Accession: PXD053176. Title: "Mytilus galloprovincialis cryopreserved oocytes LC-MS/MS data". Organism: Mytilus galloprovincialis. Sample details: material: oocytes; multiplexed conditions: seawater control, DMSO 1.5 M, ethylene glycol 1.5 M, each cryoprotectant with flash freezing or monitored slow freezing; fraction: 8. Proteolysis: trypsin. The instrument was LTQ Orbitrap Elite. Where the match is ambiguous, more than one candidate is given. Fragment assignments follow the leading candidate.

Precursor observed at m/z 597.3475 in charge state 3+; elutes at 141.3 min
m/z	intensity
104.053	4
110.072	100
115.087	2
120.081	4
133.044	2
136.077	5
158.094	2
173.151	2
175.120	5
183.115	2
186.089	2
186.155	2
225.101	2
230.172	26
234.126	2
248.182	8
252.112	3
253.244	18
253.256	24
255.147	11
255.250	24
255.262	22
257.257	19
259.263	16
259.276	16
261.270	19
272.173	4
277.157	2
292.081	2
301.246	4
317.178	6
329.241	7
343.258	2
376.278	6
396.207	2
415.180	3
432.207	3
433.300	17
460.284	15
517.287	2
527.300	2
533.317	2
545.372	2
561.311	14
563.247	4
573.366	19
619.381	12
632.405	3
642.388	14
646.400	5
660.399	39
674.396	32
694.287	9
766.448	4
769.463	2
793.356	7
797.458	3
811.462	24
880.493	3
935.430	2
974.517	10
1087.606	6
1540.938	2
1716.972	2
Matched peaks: 110.072 -> H immonium; 660.399 -> b(4); 230.172 -> intact tag; 573.366 -> b(3); 433.300 -> y(2); 460.284 -> b(2); 642.388 -> b(4)-H2O; 619.381 -> y(3); 329.241 -> b(1); 376.278 -> y(1); 120.081 -> F immonium; 301.246 -> a(1); 766.448 -> y(4); 104.053 -> M immonium; 880.493 -> y(5); 797.458 -> b(5); 632.405 -> a(4); 769.463 -> a(5); 545.372 -> a(3)
ID: (+229.16)-VMISHLNFWGK(+229.16), probability 99%
PTMs: a TMT 6/10/11-plex tag on the N-terminus and a TMT 6/10/11-plex tag on K11 | Elemental formula: C79[13C]8H134N18[15N]2O18S | Precursor mass error: +5.1 ppm | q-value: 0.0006 | Order not fixed by the main ion series: none
Probable co-eluting peptide: (+229.16)-ETTLHYLIHNAAVMMC(+57.02)PR (4+), giving 175.120 -> y(1); 272.173 -> y(2); 432.207 -> y(3); 561.311 -> b(3); 563.247 -> y(4); 674.396 -> b(4); 694.287 -> y(5); 793.356 -> y(6); 811.462 -> b(5); 935.430 -> y(8); 974.517 -> b(6); 1087.606 -> b(7)